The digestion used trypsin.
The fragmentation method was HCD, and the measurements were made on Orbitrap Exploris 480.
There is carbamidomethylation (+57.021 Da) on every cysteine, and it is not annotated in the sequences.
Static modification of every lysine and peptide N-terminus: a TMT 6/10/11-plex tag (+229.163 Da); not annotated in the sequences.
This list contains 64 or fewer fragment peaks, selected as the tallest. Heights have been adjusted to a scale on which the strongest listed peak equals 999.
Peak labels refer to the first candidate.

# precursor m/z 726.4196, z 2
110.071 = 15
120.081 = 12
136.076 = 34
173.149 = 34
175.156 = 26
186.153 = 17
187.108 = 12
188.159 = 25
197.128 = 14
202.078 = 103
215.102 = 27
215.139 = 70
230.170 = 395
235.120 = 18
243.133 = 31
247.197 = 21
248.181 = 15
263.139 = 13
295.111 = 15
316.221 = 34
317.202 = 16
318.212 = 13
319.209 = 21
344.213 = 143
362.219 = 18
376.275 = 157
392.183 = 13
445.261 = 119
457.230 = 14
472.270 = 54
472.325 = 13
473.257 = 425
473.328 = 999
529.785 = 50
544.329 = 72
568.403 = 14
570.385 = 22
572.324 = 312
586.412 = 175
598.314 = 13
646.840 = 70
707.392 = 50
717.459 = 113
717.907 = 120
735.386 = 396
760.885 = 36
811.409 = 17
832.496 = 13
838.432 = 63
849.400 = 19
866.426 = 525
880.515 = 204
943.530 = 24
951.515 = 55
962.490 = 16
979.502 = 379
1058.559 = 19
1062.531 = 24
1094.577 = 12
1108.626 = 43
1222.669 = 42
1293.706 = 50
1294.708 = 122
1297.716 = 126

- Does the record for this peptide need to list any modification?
  Modifications to report: none.

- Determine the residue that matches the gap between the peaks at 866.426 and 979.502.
  The gap comes to 113.076. The residue that fits is leucine or isoleucine (L/I), residue mass 113.084.

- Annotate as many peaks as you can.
  376.275 → y1 +K
473.328 → y2 +P
586.412 → y3 +L
717.459 → y4 +M
880.515 → y5 +Y
1108.626 → y7 +EV
344.213 → b1 +N
473.257 → b2 +E
572.324 → b3 +V
735.386 → b4 +Y
866.426 → b5 +M
979.502 → b6 +L
568.403 → y3-H2O
849.400 → b5-NH3
962.490 → b6-NH3
1058.559 → b7-H2O
316.221 → a1
445.261 → a2
544.329 → a3
707.392 → a4
838.432 → a5
951.515 → a6
717.907 → parent-NH3++
263.139 → int(VY)
295.111 → int(YM)
392.183 → int(EVY)
136.076 → immonium Y
230.170 → cleaved tag

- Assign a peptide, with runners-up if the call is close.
  NEVYMLPK [confident]